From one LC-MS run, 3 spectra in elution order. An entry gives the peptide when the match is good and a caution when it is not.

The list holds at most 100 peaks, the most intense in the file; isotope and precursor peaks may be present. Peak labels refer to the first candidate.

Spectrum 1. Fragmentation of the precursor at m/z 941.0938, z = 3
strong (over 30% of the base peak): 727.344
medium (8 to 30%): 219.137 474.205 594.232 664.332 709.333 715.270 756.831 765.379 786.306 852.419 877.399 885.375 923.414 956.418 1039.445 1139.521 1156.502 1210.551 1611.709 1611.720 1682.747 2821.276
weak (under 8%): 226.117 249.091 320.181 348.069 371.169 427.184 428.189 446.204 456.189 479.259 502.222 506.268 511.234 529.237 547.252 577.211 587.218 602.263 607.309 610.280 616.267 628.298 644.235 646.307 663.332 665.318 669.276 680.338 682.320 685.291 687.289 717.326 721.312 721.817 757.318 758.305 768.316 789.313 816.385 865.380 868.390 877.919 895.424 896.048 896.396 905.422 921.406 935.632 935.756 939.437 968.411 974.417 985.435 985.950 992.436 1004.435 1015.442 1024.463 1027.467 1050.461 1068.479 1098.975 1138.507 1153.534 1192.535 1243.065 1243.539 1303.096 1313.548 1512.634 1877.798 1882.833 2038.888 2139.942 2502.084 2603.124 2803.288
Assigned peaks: 219.137: y2, 320.181: y3, 506.268: y4, 607.309: y5, 664.332: y6, 765.379: y7, 852.419: y8, 939.437: y9, 1068.479: y10, 1139.521: y11, 1210.551: y12, 249.091: b2, 474.205: b4, 727.344: b7, 895.424: b9, 1024.463: b10, 1153.534: b11, 1313.548: b12, 1512.634: b15, 1611.709: b16, 1682.747: b17, 1882.833: b19, 2502.084: b25, 2603.124: b26, 646.307: y6-H2O, 1050.461: y10-H2O, 1192.535: y12-H2O, 456.189: b4-H2O, 709.333: b7-H2O, 2038.888: b21-H2O, 2139.942: b22-H2O, 446.204: a4, 2821.276: precursor, 226.117: PQ internal, 427.184: PAEE internal, 479.259: PQPGV internal, 644.235: PAEEC[+57.0215]G internal, 428.189: PAEE internal+i
Best match: M[+15.9949]TPQPGVPAEEC[+57.0215]GAAVAAESSTGTWTTV
Posterior probability: 99%

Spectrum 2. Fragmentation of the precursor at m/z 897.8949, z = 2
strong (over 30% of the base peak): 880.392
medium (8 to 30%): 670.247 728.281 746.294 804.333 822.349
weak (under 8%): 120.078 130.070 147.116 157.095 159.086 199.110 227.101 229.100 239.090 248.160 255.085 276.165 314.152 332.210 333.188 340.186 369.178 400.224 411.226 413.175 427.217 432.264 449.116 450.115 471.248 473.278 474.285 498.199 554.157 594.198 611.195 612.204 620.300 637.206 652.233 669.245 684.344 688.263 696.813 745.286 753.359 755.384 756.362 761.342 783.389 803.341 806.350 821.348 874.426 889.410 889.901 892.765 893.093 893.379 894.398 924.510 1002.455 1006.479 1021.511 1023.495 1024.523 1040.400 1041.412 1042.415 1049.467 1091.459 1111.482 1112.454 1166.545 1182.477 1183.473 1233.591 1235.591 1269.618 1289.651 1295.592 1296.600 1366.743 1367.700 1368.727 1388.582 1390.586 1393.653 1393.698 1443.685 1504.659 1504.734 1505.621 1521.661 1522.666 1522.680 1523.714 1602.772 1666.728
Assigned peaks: 147.116: y1, 333.188: y2, 432.264: y3, 1040.400: y6, 1111.482: y7, 1182.477: y8, 1295.592: y9, 1521.661: y11, 761.342: y11²⁺, 684.344: b6, 755.384: b7, 1504.659: y11-NH3, 1041.412: y6+i, 1042.415: y6+2i, 1296.600: y9+i
Best match: WSPELAAAC[+305.0682]EVWK
Posterior probability: 35%
Other contenders: anything else (prob. 65%)

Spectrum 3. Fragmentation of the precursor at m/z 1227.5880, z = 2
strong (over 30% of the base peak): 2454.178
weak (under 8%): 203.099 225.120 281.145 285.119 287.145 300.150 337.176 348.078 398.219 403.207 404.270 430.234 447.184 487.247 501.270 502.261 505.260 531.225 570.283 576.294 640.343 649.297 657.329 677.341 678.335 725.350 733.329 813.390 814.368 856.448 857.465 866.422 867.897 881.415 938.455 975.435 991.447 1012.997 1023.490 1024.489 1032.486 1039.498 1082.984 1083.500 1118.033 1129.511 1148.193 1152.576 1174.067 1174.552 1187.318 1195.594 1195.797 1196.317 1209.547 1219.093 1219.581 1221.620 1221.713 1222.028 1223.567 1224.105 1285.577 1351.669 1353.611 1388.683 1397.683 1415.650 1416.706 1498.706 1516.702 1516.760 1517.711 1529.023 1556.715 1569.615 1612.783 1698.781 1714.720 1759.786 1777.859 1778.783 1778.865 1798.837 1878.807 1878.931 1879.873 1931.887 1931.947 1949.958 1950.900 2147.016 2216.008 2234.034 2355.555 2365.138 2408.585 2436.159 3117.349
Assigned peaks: 505.260: y5, 576.294: y6, 677.341: y7, 881.415: y9, 938.455: y10, 1039.498: y11, 1152.576: y12, 300.150: b3, 1415.650: b12, 1516.702: b13, 1777.859: b16, 975.435: b18²⁺, 1032.486: b19²⁺, 1082.984: b20²⁺, 2365.138: b22, 487.247: y5-H2O, 225.120: b2-H2O, 1351.669: b12-CH4SO, 1498.706: b13-H2O, 1759.786: b16-H2O, 1931.887: b18-H2O, 1023.490: b19-H2O²⁺, 2147.016: b20-H2O, 2234.034: b21-H2O, 1174.067: b22-H2O²⁺, 1174.552: b22-NH3²⁺, 1517.711: b13+i, 1778.865: b16+i
Best match: ELGMPIVM[+15.9949]HDYLTGGFTANTSLA
Posterior probability: 50%
Other contenders: ELGM[+15.9949]PIVMHDYLTGGFTANTSLA (prob. 35%); anything else (prob. 15%)

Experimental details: Peptides were generated by digestion with trypsin. Instrument = TripleTOF 5600.